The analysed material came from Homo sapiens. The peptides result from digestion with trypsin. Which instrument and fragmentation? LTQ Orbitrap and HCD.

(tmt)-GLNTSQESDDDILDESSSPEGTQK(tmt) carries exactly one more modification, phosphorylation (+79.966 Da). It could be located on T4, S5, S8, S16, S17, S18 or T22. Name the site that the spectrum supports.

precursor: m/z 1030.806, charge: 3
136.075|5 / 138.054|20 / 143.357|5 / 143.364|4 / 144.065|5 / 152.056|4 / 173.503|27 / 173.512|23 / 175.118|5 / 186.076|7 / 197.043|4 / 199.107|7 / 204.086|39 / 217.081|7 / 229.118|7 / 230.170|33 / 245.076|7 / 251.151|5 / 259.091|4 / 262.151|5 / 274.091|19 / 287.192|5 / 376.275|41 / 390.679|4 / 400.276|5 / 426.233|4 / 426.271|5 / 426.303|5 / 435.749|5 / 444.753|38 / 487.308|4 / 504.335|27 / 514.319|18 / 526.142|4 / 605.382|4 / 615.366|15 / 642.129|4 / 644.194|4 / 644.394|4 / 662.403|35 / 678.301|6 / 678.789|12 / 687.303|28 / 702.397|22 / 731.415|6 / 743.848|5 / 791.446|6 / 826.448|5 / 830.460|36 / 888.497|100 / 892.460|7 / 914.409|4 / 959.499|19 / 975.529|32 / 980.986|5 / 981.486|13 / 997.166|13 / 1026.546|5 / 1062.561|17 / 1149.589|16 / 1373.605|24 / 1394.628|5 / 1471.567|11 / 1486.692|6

The modified residue is S8: (tmt)-GLNTSQES(ph)DDDILDESSSPEGTQK(tmt). Looking at b5 at 702.397, b6 at 830.460 and b7 at 959.499, the match is with S8, not with S5. The ions b5 at 702.397, b6 at 830.460 and b7 at 959.499 fit S8 and not T4. The site that agrees with y9 at 1149.589 and b11 at 1471.567 is S8 and not S16.

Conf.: near certain, 99%
Fragment assignments: 376.275 (y1); 504.335 (y2); 605.382 (y3); 662.403 (y4); 791.446 (y5); 888.497 (y6); 444.753 (y6^2); 975.529 (y7); 1062.561 (y8); 1149.589 (y9); 287.192 (b1); 400.276 (b2); 514.319 (b3); 615.366 (b4); 702.397 (b5); 830.460 (b6); 959.499 (b7); 1471.567 (b11); 487.308 (y2-NH3); 644.394 (y4-H2O); 435.749 (y6-H2O^2); 1373.605 (b11-H3PO4); 1486.692 (b12-H3PO4); 217.081 (internal-ES); 229.118 (internal-DI); 245.076 (internal-DE); 230.170 (cleaved tag)